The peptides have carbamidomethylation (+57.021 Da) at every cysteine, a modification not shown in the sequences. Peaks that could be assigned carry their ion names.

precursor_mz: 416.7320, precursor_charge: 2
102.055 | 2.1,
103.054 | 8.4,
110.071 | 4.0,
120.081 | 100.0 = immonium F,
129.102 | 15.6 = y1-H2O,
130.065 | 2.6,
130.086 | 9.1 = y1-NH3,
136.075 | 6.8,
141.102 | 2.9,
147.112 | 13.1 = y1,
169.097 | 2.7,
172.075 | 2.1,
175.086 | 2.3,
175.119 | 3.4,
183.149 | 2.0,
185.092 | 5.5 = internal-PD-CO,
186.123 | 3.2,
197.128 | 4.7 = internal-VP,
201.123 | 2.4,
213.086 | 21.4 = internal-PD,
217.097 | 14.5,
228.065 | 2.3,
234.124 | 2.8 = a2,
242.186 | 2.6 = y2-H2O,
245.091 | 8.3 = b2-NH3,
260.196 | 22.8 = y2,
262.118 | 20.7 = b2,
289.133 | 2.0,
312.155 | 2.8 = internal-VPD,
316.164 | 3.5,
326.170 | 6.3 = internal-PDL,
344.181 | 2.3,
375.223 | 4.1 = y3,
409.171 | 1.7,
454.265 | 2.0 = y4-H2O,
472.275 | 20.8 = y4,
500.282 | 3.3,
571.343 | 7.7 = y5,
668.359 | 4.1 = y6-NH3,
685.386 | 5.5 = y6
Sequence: FNVPDLK
Match probability: 99%
Chemical formula: C39H61N9O11 | Explained intensity: 79% | Cleavages seen: 6 of 6 | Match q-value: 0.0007 | Species: Brugia malayi | Neutral mass: 831.449 Da | Residues the ladder does not order: none

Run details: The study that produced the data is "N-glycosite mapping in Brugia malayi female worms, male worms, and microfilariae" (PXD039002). This sample is of Brugia malayi origin. Sample details: material: microfilariae; time: microfilariae; treatment: PNGase F deglycosylation in 18O water; extract: total tryptic peptides (no enrichment). Protease used: trypsin. The mass spectrometer used was Q Exactive, with HCD as the fragmentation method.